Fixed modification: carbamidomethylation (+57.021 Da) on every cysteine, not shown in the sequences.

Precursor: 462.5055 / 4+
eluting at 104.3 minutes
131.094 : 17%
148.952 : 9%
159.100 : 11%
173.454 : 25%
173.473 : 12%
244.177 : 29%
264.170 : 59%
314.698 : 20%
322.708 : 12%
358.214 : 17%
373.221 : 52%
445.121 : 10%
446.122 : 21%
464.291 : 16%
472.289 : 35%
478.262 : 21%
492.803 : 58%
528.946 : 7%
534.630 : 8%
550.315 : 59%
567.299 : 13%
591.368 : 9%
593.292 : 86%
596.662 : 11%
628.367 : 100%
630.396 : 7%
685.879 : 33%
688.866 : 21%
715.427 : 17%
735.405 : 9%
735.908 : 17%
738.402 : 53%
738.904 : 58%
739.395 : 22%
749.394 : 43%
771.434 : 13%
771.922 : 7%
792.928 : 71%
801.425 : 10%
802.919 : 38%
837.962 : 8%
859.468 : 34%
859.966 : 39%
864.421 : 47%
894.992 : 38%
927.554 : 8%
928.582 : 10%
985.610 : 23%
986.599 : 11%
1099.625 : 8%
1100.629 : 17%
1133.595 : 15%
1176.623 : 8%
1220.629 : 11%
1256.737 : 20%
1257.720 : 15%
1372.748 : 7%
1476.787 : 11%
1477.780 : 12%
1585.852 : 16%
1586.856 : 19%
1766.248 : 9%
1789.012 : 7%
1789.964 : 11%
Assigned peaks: 131.094 z1+, 244.177 z2+, 264.170 c2+, 314.698 z5++, 358.214 z6++, 373.221 z3+, 464.291 z8++, 472.289 z4+, 478.262 c4+, 492.803 z9++, 528.946 z14+++, 550.315 z10++, 567.299 c10++, 593.292 c5+, 628.367 z11++, 685.879 z12++, 688.866 c12++, 715.427 z6+, 735.405 z13++, 738.402 c13++, 738.904 c13++ iso1, 749.394 c6+, 792.928 z14++, 802.919 c14++, 859.468 c15++, 859.966 c15++ iso1, 864.421 c7+, 928.582 z8+H+, 985.610 z9+H+, 1099.625 z10+, 1100.629 z10+H+, 1133.595 c10+, 1220.629 c11+, 1256.737 z11+H+, 1585.852 z14+H+, 1586.856 z14+H+ iso1
Leading candidate: VFDVDRDGVLSRVELK
Reliability: 99%
Mods: none
Molecular formula: C81H135N23O26
Error: -1.1 ppm
Intensity explained: 77%
Bonds covered: 13 of 15
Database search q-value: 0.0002
Species: Mus musculus
Measured neutral mass: 1845.993 Da

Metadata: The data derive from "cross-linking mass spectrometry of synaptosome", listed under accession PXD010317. This one is from Mus musculus. Synaptosomes/microsomes isolated by sucrose-gradient centrifugation, cross-linked with 1 mM DSSO, reduced, alkylated, Lys-C/trypsin digested, SCX fractionated; C18 reversed-phase LC on Orbitrap with CID-MS2-MS3-ETD-MS2 acquisition. Sample conditions: run type: fraction series; strain: C57BL/6; material: hippocampus; extract: synaptosome fraction; treatment: DSSO cross-linking; fraction: SCX fraction 19. Proteolytic enzyme: trypsin. The peptide ions were fragmented by ETD; the mass spectrometer was LTQ Orbitrap Elite.